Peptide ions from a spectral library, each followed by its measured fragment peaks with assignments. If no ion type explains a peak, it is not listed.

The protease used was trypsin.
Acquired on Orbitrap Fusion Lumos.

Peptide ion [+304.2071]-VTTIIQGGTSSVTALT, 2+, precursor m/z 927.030
242.150 6 int(IQ)
404.282 18 b1
505.331 8 b2
606.377 21 b3
701.450 16 b4-18
719.460 97 b4
832.543 100 b5
960.602 67 b6
1017.630 22 b7
1074.644 15 b8
1175.693 12 b9
1331.744 13 b11-18
Assignment confidence: high

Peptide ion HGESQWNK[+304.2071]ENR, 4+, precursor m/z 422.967
110.071 70 imm H
159.092 92 imm W
175.119 26 y1
195.088 40 b2
289.161 39 y2
305.215 22 cleaved tag
306.119 27 b3-18
324.130 35 b3
383.168 11 a4
393.151 37 b4-18
411.162 25 b4
418.203 40 y3
425.757 55 y4^2
474.265 24 y5-17^2
482.778 100 y5^2
511.227 12 a5
521.211 30 b5-18
539.220 43 b5
575.818 53 y6^2
Assignment confidence: high

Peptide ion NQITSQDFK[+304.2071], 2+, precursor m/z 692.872
215.113 6 a2
215.139 5 int(IT)
226.082 29 b2-17
243.108 100 b2
305.214 5 cleaved tag
331.125 4 int(SQD)
339.166 8 b3-17
356.192 38 b3
439.230 4 b4-18
440.213 9 b4-17
451.319 47 y1
457.241 5 b4
598.387 55 y2
713.414 47 y3
823.460 3 y4-18
824.444 11 y4-17
841.473 20 y4
910.492 4 y5-18
928.504 42 y5
1011.546 5 y6-18
1012.527 4 y6-17
1029.552 51 y6
1142.634 13 y7
Assignment confidence: high

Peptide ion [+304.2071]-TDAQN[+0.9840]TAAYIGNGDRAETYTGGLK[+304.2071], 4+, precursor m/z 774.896
136.075 33 imm Y
305.215 10 cleaved tag
451.319 100 y1
521.289 44 b2
564.403 12 y2
592.325 47 b3
621.423 24 y3
678.446 50 y4
700.397 9 y10^2
720.384 63 b4
779.494 12 y5
786.422 17 y12^2
835.416 13 b5
871.952 59 y14^2
918.449 10 b6-18
928.491 28 y15^2
928.993 35 y15^2+i
936.456 11 b6
1010.021 26 y16^2
1045.544 11 y17^2
1046.042 21 y17^2+i
1069.013 12 b18-18^2
1078.012 14 b18^2
1078.526 40 b8
1081.059 13 y18^2
1241.596 15 b9
Assignment confidence: high